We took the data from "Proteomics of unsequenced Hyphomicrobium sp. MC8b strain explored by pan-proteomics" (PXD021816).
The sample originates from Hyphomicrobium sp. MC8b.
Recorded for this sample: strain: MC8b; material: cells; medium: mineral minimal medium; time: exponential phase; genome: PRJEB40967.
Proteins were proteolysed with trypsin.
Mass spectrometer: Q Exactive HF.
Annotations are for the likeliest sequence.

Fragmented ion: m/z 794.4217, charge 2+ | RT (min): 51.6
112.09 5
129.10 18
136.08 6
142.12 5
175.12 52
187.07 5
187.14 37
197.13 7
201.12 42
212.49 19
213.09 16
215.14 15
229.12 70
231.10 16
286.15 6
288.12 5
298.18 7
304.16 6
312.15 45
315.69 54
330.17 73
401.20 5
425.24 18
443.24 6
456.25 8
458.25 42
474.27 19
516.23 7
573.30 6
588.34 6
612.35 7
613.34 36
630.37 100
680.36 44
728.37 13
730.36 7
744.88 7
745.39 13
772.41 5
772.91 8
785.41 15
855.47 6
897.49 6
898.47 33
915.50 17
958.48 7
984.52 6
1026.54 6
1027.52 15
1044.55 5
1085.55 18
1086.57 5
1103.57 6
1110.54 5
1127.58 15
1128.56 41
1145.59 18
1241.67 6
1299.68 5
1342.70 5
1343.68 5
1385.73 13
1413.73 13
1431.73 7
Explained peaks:
immonium R-NH3	112.09
y1	175.12
int(EG)	187.07
int(TI-CO)	187.14
int(TI-H2O)	197.13
a2	201.12
int(ET-H2O)	213.09
int(TI)	215.14
b2	229.12
int(ET)	231.10
y2-H2O	286.15
int(TEG)	288.12
y2	304.16
b3-H2O	312.15
b3	330.17
int(ITEG)	401.20
b4-H2O	425.24
b4	443.24
int(GLRE)	456.25
y8^2	458.25
y10^2	573.30
y5-H2O	612.35
y5-NH3	613.34
y5	630.37
y12^2	680.36
y6-NH3	728.37
b7	730.36
y13^2	744.88
y6	745.39
p-H2O^2	785.41
y8-H2O	897.49
y8-NH3	898.47
y8	915.50
b9	958.48
y9-H2O	1026.54
y9-NH3	1027.52
y9	1044.55
y10-H2O	1127.58
b11	1128.56
y10	1145.59
y11-NH3	1241.67
y12-NH3	1342.70
a13	1385.73
b13	1413.73
Possible identities:
* VETITEGLDGLRER (high)
Chemical formula: C66H114N20O25; Monoisotopic mass: 1586.8264 Da; Error: +1.5 ppm; Cleavages seen: 12 of 13; Protein match: Probable fructose-bisphosphate aldolase class 1 (HYPDE_35828, N0B989); Location: 112-125; Observed mass: 1586.829 Da